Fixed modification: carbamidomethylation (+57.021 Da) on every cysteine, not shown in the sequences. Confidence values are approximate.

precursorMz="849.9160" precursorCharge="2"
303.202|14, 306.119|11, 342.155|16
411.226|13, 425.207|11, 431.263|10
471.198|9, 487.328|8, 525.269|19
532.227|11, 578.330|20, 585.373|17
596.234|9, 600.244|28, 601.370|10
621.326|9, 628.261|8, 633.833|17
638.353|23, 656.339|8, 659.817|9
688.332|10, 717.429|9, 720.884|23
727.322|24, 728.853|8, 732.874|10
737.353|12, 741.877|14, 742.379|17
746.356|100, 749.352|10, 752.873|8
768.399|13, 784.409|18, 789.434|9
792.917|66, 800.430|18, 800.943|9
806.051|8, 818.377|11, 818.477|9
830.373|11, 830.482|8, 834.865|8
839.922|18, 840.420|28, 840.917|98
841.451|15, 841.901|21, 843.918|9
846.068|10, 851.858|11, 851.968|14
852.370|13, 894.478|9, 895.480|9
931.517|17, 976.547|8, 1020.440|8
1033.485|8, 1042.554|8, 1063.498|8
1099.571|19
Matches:
1. HGFEEGTYVTFQGVK, almost certain
Modified residues: none; Chemical formula: C78H111N19O24; Precursor error: +7.4 ppm; Backbone bonds with an ion: 10 of 14; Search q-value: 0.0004
Peak annotations: 303.20 y3, 342.16 b3, 431.26 y4, 471.20 b4, 578.33 y5, 600.24 b5, 727.32 b13++, 752.87 y13++, 1020.44 b9, 1042.55 y9, 1099.57 y10

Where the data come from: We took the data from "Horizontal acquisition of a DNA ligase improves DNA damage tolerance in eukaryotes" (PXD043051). The sample was sourced from Adineta vaga. Experimental condition: material: whole animal soluble protein extract. Digestion was done with trypsin. The instrument in this experiment was timsTOF Pro.